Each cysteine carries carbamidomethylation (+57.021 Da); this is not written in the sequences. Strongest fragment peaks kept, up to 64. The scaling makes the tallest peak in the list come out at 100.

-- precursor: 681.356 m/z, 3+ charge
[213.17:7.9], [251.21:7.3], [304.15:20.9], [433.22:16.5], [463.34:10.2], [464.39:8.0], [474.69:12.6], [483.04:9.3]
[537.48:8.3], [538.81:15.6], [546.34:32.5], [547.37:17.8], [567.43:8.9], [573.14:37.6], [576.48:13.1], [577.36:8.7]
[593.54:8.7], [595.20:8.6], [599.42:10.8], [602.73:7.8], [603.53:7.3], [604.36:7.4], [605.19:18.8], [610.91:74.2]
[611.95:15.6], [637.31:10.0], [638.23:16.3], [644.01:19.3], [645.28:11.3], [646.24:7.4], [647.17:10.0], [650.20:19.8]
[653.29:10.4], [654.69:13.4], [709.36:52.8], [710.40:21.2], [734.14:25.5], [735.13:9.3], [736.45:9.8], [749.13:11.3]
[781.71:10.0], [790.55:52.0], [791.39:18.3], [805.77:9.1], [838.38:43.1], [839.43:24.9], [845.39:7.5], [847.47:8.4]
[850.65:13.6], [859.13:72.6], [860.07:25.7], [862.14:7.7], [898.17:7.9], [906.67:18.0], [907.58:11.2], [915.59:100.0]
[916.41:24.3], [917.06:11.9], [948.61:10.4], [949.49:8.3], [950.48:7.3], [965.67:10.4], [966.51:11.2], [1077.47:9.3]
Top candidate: IVLHLKEDQQEYLEER (firm)
Modifications: none; Elemental formula: C90H144N24O30; Intensity explained: 62%; Bond coverage: 13 of 15; Observed mass: 2041.046 Da; Stretches of unproven order: K6-E7, E15-R16
Assigned peaks:
m/z 213.17: b2+
m/z 304.15: y2+
m/z 433.22: y3+
m/z 463.34: b4+
m/z 538.81: b9++ or y8-H2O++
m/z 546.34: y4+
m/z 573.14: y13+++
m/z 576.48: b5+
m/z 602.73: b10++
m/z 605.19: y9++
m/z 610.91: y14+++
m/z 644.01: y15+++
m/z 709.36: y5+
m/z 710.40: y5+ iso1
m/z 734.14: y11++
m/z 749.13: b12++
m/z 790.55: y12++
m/z 805.77: b13++
m/z 838.38: y6+
m/z 839.43: y6+ iso1
m/z 859.13: y13++
m/z 915.59: y14++
m/z 948.61: b8+
m/z 966.51: y7+
m/z 1077.47: y8-NH3+

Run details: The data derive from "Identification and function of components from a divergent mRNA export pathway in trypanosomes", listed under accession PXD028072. Species of origin: Trypanosoma cruzi Dm28c. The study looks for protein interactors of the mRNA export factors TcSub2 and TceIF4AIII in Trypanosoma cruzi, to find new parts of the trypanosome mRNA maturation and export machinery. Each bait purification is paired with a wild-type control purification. The sample: strain: Dm28c; treatment: pull-down bait TcSub2. The proteins were cleaved with trypsin. The data come from LTQ Orbitrap XL ETD. Fragments were measured at unit resolution, so match them within 0.5 m/z.